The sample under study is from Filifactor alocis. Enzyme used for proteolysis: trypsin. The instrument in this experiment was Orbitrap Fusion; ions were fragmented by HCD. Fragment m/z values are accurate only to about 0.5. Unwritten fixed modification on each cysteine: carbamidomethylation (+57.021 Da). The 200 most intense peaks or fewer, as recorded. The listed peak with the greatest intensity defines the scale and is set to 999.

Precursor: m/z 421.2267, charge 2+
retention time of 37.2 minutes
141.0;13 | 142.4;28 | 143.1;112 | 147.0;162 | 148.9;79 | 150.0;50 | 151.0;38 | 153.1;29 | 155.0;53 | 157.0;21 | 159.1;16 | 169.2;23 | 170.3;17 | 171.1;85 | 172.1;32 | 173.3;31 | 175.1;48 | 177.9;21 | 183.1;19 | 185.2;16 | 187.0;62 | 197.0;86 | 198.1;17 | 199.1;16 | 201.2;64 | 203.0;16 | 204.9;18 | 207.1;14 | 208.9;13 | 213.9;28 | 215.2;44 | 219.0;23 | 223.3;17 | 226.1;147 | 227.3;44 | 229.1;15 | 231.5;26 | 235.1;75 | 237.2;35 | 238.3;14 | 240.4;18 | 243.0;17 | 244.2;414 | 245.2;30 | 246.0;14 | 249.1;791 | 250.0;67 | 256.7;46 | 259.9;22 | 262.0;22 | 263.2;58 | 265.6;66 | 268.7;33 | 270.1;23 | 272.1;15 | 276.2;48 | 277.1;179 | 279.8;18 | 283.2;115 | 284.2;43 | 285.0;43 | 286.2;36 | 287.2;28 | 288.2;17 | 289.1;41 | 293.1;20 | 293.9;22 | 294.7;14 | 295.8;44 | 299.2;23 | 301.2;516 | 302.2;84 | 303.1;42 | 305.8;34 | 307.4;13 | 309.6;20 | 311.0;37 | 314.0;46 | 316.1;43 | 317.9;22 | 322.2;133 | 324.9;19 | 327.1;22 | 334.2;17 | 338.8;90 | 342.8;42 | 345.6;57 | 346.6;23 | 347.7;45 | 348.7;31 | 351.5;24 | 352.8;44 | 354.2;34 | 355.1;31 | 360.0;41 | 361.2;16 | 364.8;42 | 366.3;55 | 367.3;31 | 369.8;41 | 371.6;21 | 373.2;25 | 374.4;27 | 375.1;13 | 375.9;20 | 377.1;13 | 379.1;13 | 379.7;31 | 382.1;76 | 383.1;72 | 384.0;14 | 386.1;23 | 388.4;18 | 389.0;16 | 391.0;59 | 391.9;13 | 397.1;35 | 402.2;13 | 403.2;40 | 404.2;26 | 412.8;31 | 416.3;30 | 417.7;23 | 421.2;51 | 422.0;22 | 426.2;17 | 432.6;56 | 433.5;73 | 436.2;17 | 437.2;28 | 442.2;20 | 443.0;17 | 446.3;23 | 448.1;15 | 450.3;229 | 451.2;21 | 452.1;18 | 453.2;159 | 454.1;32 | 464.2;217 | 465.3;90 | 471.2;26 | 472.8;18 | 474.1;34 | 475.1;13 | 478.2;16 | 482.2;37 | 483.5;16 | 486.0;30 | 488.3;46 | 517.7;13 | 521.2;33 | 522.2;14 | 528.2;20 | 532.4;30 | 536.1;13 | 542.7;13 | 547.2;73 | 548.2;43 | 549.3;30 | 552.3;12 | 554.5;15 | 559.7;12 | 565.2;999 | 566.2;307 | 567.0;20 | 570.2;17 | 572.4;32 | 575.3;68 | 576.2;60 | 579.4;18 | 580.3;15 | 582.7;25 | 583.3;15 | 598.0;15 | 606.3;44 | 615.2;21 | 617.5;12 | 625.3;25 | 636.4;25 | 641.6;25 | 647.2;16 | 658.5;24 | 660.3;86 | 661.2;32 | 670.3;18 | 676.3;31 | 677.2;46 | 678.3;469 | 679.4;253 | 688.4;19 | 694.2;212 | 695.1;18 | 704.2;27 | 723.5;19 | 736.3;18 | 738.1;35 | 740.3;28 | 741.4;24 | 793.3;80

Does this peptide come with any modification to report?
Nope.

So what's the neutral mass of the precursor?
840.439 Da, the result of (m/z minus 1.00728) times 2.

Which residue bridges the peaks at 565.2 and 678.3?
The interval measures 113.1 and matches leucine or isoleucine (L/I), residue mass 113.1.

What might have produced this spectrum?
1. YLTYGPK (secure, 99%)

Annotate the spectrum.
y1: 147.0
y2: 244.2
y3: 301.2
y4: 464.2
y5: 565.2
y6: 678.3
b2: 277.1
y2-18: 226.1
y6-18: 660.3
a2: 249.1
y3-18 or y5^2: 283.2
y4+i: 465.3
y5+i: 566.2
y6+i: 679.4

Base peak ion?
Ion y5 is the peak at m/z 565.2: the last 5 residues (TYGPK), charge 1+.